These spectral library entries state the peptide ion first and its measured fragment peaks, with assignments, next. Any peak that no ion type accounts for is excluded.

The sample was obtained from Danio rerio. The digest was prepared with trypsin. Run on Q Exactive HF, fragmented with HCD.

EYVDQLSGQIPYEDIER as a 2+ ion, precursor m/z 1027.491
136.0760 ; intensité 7 [imm Y]
175.1196 ; intensité 13 [y1]
244.0928 ; intensité 9 [int(DQ)]
265.1184 ; intensité 12 [a2]
293.1141 ; intensité 13 [b2]
343.1625 ; intensité 7 [int(VDQ)]
374.1729 ; intensité 5 [b3-H2O]
392.1834 ; intensité 3 [b3]
417.2460 ; intensité 7 [y3]
489.1931 ; intensité 7 [b4-H2O]
532.2755 ; intensité 4 [y4]
617.2546 ; intensité 3 [b5-H2O]
635.2695 ; intensité 7 [b5]
661.3154 ; intensité 7 [y5]
730.3413 ; intensité 6 [b6-H2O]
731.3355 ; intensité 4 [b6-NH3]
748.3552 ; intensité 6 [b6]
824.3774 ; intensité 4 [y6]
903.4219 ; intensité 3 [y7-H2O]
921.4330 ; intensité 100 [y7]
1003.4408 ; intensité 4 [b9-NH3]
1034.5133 ; intensité 20 [y8]
1115.5297 ; intensité 4 [b10-H2O]
1116.5181 ; intensité 5 [b10-NH3]
1145.5471 ; intensité 6 [y9-NH3]
1162.5619 ; intensité 4 [y9]
1219.5948 ; intensité 29 [y10]
1306.6287 ; intensité 53 [y11]
1419.7107 ; intensité 15 [y12]
1662.7721 ; intensité 9 [y14]
Conf.: confident, 99%

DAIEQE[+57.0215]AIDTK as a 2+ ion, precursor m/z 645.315
129.1027 ; intensité 65 [y1-H2O]
147.1134 ; intensité 32 [y1]
159.0765 ; intensité 47 [a2]
187.0713 ; intensité 59 [b2]
248.1610 ; intensité 62 [y2]
300.1560 ; intensité 27 [b3]
363.1872 ; intensité 29 [y3]
476.2751 ; intensité 22 [y4]
547.3090 ; intensité 34 [y5]
733.3747 ; intensité 39 [y6]
844.4069 ; intensité 27 [y7-NH3]
861.4327 ; intensité 40 [y7]
990.4774 ; intensité 100 [y8]
Conf.: fairly confident, 90%

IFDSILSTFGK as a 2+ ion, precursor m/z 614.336
120.0814 ; intensité 80 [imm F]
129.1028 ; intensité 39 [y1-H2O]
130.0868 ; intensité 17 [y1-NH3]
147.1130 ; intensité 23 [y1]
199.1809 ; intensité 37 [int(IL-CO)]
201.1236 ; intensité 9 [int(SI)]
204.1349 ; intensité 15 [y2]
227.1758 ; intensité 30 [int(IL)]
233.1651 ; intensité 100 [a2]
261.1614 ; intensité 21 [b2]
263.1028 ; intensité 9 [int(FD)]
298.1413 ; intensité 7 [int(DSI-H2O)]
316.1506 ; intensité 11 [int(DSI)]
351.2035 ; intensité 19 [y3]
376.1874 ; intensité 13 [b3]
445.2105 ; intensité 10 [b4-H2O]
452.2525 ; intensité 16 [y4]
463.2206 ; intensité 8 [b4]
539.2840 ; intensité 33 [y5]
652.3712 ; intensité 45 [y6]
765.4486 ; intensité 15 [y7]
852.4849 ; intensité 27 [y8]
967.5114 ; intensité 97 [y9]
1114.5872 ; intensité 41 [y10]
Conf.: confident, 99%